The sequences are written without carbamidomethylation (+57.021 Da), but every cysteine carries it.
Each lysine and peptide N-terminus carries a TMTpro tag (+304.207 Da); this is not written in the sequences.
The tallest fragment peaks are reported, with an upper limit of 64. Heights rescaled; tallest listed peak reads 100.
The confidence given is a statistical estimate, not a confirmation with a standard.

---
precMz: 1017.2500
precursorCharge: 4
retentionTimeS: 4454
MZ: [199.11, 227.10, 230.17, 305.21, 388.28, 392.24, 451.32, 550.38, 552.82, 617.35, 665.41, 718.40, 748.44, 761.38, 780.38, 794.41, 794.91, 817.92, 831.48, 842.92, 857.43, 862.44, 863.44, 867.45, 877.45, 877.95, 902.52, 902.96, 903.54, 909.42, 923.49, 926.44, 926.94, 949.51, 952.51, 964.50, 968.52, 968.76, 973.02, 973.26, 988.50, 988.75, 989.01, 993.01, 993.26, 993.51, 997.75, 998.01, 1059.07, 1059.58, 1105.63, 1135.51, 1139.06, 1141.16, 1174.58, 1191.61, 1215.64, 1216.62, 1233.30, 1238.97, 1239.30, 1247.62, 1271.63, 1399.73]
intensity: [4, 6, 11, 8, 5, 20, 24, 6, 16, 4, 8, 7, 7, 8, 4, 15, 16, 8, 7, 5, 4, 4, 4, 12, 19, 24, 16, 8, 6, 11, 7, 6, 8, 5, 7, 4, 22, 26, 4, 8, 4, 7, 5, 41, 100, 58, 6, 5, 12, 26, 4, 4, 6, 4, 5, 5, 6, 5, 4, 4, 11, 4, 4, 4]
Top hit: SPQTLAPVGEDAMKT[+79.9663]PS[+79.9663]PAAEDAREPEAK - 90%
PTMs: phosphorylation on T15 and phosphorylation on S17 | Share of listed intensity explained: 33% | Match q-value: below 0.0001 | Species: Homo sapiens
Marked peaks:
ion	m/z
y1	451.32
y4	748.44
y7++	552.82
y12++	794.41
y14++	926.44
b1	392.24
b3	617.35
b4	718.40
b5	831.48
b6	902.52
b11	1399.73
y14-H3PO4++	877.45
b15-H3PO4++	1059.07
tag ion	305.21
y12++ isotope	794.91
y14-H3PO4++ isotope	877.95
y14++ isotope	926.94
b15-H3PO4++ isotope	1059.58

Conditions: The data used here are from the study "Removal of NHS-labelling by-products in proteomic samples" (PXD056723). Organisms in this study: Homo sapiens and Bos taurus. Sample details: strain: Expi293; material: cell line tryptic peptides; treatment: pooled quench conditions; extract: phosphopeptide enriched (Zr IMAC); pooled channels: Tris, hydroxylamine, methylamine quench. Proteolytic enzyme: trypsin. Which instrument and fragmentation? Orbitrap Ascend and HCD.